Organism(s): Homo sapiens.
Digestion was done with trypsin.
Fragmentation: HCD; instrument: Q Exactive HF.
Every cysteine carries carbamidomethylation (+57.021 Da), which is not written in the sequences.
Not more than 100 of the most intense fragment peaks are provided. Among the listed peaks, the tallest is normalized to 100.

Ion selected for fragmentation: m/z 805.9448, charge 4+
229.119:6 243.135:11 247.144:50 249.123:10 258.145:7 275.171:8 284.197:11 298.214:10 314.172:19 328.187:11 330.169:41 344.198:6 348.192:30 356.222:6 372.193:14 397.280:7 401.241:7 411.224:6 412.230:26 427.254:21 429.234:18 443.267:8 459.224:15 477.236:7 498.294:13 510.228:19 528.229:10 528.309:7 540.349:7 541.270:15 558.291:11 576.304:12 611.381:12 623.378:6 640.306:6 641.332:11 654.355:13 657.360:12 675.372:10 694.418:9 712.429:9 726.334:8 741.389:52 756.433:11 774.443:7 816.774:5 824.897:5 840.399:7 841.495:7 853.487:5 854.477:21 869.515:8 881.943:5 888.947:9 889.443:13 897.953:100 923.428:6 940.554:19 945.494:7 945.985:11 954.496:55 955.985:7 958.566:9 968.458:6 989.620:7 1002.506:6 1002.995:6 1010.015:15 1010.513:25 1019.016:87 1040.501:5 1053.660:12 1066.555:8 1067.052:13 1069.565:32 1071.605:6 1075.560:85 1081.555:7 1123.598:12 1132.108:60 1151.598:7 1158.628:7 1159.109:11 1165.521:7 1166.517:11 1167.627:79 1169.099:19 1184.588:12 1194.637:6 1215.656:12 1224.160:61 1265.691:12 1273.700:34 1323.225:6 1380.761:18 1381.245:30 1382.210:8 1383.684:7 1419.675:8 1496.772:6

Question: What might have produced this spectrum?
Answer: VFTLDVVLALLELPEREVDNTLSLEHQK (confidence 99%)

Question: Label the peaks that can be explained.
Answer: 229.119 internal LD | 243.135 internal LE | 247.144 b2 | 249.123 internal FT | 258.145 y2-NH3 | 275.171 y2 | 284.197 internal VLA | 298.214 internal LAL | 314.172 internal DVV | 328.187 internal LDV | 330.169 internal TLD | 348.192 b3 | 397.280 internal VLAL | 412.230 y3 | 427.254 internal LDVV | 429.234 internal TLDV | 443.267 b4-H2O | 477.236 internal FTLD | 541.270 y4 | 558.291 b5-H2O | 576.304 b5 | 654.355 y5 | 657.360 b6-H2O | 675.372 b6 | 741.389 y6 | 756.433 b7-H2O | 774.443 b7 | 854.477 y7 | 869.515 b8-H2O | 888.947 y15-H2O²⁺ | 889.443 y15-NH3²⁺ | 897.953 y15²⁺ | 940.554 b9-H2O | 945.494 y16-H2O²⁺ | 945.985 y16-NH3²⁺ | 954.496 y16²⁺ | 958.566 b9 | 1010.015 y17-H2O²⁺ | 1010.513 y17-NH3²⁺ | 1019.016 y17²⁺ | 1066.555 y18-H2O²⁺ | 1067.052 y18-NH3²⁺ | 1069.565 y9 | 1075.560 y18²⁺ | 1123.598 y19-NH3²⁺ | 1132.108 y19²⁺ | 1158.628 y20-H2O²⁺ | 1159.109 y20-NH3²⁺ | 1167.627 y20²⁺ | 1184.588 y10 | 1215.656 y21-NH3²⁺ | 1224.160 y21²⁺ | 1273.700 y22²⁺ | 1323.225 y23²⁺ | 1380.761 y24²⁺